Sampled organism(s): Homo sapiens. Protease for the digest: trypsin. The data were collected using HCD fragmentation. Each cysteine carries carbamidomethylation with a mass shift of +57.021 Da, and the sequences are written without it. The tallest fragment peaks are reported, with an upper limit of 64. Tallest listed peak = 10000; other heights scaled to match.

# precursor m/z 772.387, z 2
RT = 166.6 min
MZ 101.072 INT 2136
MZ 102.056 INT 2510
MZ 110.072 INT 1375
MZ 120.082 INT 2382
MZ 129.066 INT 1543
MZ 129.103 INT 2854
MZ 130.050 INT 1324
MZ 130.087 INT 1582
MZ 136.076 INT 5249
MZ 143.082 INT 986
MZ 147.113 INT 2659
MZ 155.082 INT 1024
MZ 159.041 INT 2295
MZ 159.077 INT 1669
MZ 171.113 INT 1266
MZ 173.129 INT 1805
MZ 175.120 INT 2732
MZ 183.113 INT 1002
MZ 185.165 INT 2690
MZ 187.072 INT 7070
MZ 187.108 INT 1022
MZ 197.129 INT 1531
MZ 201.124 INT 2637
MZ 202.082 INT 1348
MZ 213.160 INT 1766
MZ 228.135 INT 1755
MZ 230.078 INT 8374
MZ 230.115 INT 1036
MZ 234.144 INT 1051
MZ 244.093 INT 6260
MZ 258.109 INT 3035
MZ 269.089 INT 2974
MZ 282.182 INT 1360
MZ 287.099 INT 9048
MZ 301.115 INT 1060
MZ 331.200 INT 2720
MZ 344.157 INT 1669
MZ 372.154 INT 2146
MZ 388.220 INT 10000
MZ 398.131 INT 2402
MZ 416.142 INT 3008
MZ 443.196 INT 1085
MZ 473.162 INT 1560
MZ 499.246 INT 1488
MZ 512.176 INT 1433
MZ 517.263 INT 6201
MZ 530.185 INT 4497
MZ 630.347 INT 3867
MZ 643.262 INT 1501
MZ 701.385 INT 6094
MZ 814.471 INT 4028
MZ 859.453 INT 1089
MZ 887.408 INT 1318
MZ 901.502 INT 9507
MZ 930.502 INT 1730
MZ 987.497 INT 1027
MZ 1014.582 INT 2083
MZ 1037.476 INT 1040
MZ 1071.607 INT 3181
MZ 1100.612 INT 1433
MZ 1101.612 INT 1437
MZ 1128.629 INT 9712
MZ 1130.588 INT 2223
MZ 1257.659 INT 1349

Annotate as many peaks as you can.
int(AG-CO) (101.072), imm(E) (102.056), int(AG) (129.066), y1-H2O (129.103), y1-NH3 (130.087), y1 (147.113), int(GP) (155.082), b1 (159.041), int(GE-CO) (159.077), int(GL) (171.113), int(LS-CO) (173.129), int(LS-H2O) (183.113), int(GE) (187.072), int(LS) (201.124), a2 (202.082), int(GGL) (228.135), b2 (230.078), y2 (234.144), int(GEG) (244.093), int(AGE) (258.109), b3-H2O (269.089), b3 (287.099), int(GEGG) (301.115), y3 (331.200), y4 (388.220), b4-H2O (398.131), b4 (416.142), b5 (473.162), b6-H2O (512.176), y5 (517.263), b6 (530.185), y6 (630.347), y7 (701.385), y8 (814.471), y9 (901.502), y10 (1014.582), y11 (1071.607), y12 (1128.629)

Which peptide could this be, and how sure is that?
(carb)-DAGEGGLSLAIEGPSK
Confidence: confident, 99%
Lower-ranked matches: none close

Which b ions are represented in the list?
b1, b2, b3, b4, b5 and b6.